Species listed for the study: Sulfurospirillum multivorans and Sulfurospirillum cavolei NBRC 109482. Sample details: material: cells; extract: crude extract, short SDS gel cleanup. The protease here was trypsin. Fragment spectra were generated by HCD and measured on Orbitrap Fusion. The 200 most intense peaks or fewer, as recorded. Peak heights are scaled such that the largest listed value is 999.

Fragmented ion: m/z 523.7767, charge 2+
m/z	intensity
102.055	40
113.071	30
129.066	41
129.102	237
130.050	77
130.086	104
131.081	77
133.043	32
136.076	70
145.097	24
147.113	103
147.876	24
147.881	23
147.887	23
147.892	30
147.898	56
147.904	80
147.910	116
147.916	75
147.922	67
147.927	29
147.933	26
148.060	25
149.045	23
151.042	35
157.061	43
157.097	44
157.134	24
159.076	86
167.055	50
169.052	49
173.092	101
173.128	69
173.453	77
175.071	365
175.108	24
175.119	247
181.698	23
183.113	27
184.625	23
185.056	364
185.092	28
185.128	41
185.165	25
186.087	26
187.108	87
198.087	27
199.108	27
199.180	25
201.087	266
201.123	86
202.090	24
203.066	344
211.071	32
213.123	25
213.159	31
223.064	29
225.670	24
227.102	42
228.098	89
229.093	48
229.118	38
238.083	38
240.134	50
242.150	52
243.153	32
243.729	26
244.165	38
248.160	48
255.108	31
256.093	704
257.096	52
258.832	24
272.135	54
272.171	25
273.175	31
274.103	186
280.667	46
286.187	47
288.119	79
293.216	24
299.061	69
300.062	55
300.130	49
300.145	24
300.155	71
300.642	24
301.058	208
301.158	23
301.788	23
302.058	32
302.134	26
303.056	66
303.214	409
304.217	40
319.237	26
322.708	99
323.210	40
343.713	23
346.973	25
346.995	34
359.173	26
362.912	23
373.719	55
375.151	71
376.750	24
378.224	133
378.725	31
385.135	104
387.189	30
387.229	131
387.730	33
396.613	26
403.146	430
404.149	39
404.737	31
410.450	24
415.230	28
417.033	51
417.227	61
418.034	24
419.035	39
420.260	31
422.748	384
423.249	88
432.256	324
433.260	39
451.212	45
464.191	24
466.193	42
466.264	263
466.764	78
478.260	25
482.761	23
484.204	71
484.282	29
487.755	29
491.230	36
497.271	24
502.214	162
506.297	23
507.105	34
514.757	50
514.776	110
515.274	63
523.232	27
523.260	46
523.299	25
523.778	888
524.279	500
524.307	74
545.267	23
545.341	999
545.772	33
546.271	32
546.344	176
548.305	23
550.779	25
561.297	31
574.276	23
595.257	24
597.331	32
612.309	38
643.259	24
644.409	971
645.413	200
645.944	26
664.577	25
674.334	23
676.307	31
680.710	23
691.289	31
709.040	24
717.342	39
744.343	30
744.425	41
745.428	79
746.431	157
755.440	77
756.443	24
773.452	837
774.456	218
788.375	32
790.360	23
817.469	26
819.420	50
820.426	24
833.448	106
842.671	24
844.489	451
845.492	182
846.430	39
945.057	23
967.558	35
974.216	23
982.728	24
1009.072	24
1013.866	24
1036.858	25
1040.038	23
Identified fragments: y(1) at 175.119, y(2) at 303.214, y(3) at 432.256, y(4) at 545.341, y(4) 2+ at 273.175, y(5) at 644.409, y(5) 2+ at 322.708, y(6) at 773.452, y(6) 2+ at 387.229, y(7) at 844.489, y(7) 2+ at 422.748, y(8) 2+ at 466.264, b(2) at 203.066, b(3) at 274.103, b(4) at 403.146, b(5) at 502.214, b(7) at 744.343, y(2)-NH3 at 286.187, y(3)-NH3 at 415.230, y(6)-H2O at 755.440, y(6)-H2O 2+ at 378.224, b(2)-H2O at 185.056, b(3)-H2O at 256.093, b(4)-H2O at 385.135, b(5)-H2O at 484.204, a(2) at 175.071, a(4) at 375.151, prec-H2O 2+ at 514.776, prec 2+ at 523.778, int. SA-CO at 131.081, int. SA at 159.076, int. AE-CO at 173.092, int. VI-CO at 185.165, int. AE at 201.087, int. EV-CO at 201.123, int. VI at 213.159, int. EV at 229.118, int. SAE at 288.119, int. AEV at 300.155, int. SAEV at 387.189, imm(E) at 102.055, int. AE isotope at 202.090, b(3)-H2O isotope at 257.096, int. AEV isotope at 301.158, y(2) isotope at 304.217, y(5) 2+ isotope at 323.210, y(6)-H2O 2+ isotope at 378.725, y(6) 2+ isotope at 387.730, b(4) isotope at 404.149, y(7) 2+ isotope at 423.249, y(3) isotope at 433.260, y(8) 2+ isotope at 466.764, prec-H2O 2+ isotope at 515.274, prec 2+ isotope at 524.279, y(4) isotope at 546.344, y(5) isotope at 645.413, y(6)-H2O isotope at 756.443, y(6) isotope at 774.456, y(7) isotope at 845.492
Peptide: DSAEVIEKR
Match probability: 0.99
Runners-up: -
Mods: none
Chemical formula: C43H75N13O17
Intensity explained: 67%
Cleavages seen: 8 of 8
Protein: Guanylate kinase (gmk, A0AA86ALK0)
Residues: 133-141
Precursor neutral mass: 1045.539 Da
Termini: one end was not made by the enzyme
Order not fixed by the main ion series: none